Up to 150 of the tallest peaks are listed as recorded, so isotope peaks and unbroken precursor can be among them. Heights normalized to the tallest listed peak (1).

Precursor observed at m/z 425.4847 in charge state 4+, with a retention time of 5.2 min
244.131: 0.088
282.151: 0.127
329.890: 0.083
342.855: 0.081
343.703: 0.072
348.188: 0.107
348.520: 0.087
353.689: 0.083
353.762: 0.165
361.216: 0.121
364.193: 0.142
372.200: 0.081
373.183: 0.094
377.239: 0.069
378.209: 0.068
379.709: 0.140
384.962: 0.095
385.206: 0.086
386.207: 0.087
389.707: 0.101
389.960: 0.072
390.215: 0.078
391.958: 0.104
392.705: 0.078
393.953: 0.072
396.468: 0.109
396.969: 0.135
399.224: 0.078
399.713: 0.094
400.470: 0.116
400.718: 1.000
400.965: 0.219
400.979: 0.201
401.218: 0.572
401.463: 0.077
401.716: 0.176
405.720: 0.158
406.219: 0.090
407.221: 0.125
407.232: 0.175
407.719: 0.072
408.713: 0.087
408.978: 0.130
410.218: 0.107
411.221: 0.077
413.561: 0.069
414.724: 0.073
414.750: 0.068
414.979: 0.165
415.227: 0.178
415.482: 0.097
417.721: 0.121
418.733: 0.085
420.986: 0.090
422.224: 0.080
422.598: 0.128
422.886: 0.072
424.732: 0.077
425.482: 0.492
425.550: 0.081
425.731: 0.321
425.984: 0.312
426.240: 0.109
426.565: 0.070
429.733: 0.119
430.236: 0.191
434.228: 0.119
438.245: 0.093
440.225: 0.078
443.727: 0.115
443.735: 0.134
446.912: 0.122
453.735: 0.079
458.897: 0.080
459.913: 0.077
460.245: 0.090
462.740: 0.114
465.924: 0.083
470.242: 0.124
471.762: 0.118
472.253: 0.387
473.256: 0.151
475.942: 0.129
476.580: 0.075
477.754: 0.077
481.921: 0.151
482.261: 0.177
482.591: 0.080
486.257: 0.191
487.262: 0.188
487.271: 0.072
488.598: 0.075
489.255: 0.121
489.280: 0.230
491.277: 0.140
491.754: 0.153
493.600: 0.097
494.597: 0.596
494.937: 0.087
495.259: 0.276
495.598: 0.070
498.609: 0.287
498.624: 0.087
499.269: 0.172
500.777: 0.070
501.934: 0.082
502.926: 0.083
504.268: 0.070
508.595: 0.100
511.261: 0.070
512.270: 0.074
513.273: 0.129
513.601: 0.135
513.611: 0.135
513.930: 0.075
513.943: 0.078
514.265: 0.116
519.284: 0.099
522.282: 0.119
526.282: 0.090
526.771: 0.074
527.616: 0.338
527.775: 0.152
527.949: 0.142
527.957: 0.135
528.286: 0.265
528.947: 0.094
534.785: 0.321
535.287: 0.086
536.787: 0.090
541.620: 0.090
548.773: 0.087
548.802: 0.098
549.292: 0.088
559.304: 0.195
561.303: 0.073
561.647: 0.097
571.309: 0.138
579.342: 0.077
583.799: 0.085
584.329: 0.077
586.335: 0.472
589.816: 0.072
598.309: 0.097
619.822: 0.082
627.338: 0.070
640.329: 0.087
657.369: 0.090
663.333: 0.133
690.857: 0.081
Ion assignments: b(9)³⁺ (348.188); b(9)³⁺ isotope (348.520); y(3) (361.216); y(7)²⁺ (407.232); parent-H2O⁴⁺ (420.986); parent⁴⁺ (425.482); parent⁴⁺ isotope (425.731); parent⁴⁺ 2nd isotope (425.984); b(8)²⁺ (443.727); b(12)³⁺ (446.912); y(8)²⁺ (471.762); y(4)-NH3 (472.253); y(4)-NH3 isotope (473.256); y(4) (489.280); b(9)-NH3²⁺ (513.273); b(14)³⁺ (527.957); y(10)²⁺ (571.309); y(5) (586.335); y(6)-NH3 (640.329); y(6) (657.369)
Assignment: TSRGRAQERAPQSRV (99%)
Modified residues: none | Elemental formula: C67H119N29O23 | Theoretical neutral mass: 1697.9034 Da | Bonds covered: 8 of 14 | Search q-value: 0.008 | Order not fixed by the main ion series: T1-R5, A6-Q7, S13-R14

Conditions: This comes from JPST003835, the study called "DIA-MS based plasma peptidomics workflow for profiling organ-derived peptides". Biological source: Mus musculus. Sample conditions: material: plasma; extract: endogenous peptide extract. The workflow contained no protease digestion step. Spectra were acquired on timsTOF HT.